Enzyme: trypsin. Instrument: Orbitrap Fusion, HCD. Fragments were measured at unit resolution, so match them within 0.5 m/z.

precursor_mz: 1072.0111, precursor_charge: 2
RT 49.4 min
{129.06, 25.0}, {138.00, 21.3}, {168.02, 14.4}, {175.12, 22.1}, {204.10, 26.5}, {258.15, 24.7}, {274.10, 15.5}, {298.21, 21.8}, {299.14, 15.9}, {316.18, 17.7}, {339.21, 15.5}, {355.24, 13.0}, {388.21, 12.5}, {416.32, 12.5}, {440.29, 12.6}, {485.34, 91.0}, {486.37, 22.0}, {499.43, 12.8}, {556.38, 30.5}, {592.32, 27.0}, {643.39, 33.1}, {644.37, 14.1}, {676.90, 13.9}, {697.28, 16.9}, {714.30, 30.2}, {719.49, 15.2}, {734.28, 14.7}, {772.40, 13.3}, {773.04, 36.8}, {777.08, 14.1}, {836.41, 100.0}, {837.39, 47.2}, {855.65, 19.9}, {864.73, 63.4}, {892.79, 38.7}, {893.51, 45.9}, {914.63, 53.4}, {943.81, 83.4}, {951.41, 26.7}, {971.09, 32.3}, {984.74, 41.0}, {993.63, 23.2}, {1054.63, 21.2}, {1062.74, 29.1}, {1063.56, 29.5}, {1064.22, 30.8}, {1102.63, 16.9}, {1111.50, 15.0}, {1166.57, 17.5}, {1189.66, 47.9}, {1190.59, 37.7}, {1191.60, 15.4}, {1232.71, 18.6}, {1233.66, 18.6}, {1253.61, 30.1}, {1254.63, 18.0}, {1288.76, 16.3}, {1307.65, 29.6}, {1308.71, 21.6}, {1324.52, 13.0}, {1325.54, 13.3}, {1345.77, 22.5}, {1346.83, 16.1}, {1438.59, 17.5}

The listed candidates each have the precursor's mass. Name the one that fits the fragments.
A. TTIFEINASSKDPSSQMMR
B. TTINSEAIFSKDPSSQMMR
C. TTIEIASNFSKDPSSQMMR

Option: A; peptide: TTIFEINASSKDPSSQMMR.

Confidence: almost certain
Marked peaks: y1 or a2 (175.12) | b3-18 (298.21) | b3 (316.18) | b5 (592.32) | y7 (836.41) | y7 iso1 (837.39) | y16^2+ (914.63) | y8 (951.41) | y17^2+ (971.09) | y10 (1166.57) | y11 (1253.61) | y11 iso1 (1254.63) | b12 (1307.65) | b12 iso1 (1308.71) | y12 (1324.52) | y12 iso1 (1325.54) | y13 (1438.59)